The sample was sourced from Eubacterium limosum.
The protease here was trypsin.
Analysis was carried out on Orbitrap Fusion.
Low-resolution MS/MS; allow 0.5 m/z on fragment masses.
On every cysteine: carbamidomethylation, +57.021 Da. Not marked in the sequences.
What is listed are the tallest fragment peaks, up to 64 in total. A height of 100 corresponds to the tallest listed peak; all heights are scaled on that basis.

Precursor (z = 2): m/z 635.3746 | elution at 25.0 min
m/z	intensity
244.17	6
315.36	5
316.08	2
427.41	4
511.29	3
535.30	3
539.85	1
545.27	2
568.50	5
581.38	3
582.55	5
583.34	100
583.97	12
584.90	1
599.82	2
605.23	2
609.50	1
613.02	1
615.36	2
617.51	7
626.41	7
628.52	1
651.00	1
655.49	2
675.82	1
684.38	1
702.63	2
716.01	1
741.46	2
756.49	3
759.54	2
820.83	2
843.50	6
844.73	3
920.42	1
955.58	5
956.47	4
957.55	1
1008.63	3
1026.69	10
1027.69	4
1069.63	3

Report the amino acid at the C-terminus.
K, that is, lysine.

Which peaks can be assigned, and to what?
m/z 1026.69: b11
m/z 626.41: p-H2O++
m/z 843.50: y9
m/z 244.17: y2
m/z 568.50: y6
m/z 315.36: y3
m/z 955.58: b10
m/z 1027.69: b11 13C
m/z 427.41: b4
m/z 535.30: y11++
m/z 1008.63: b11-H2O
m/z 756.49: y8
m/z 1069.63: y11
m/z 511.29: y5
m/z 655.49: y7
m/z 702.63: b7

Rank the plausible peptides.
TVLLSTSGPVAPK (0.99)

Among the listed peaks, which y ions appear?
y2, y3, y5, y6, y7, y8, y9 and y11.

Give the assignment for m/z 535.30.
The peak at m/z 535.30 is y11++: the last 11 residues (LLSTSGPVAPK), charge 2+.

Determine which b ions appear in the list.
b4, b7, b10 and b11.

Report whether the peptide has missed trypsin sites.
No.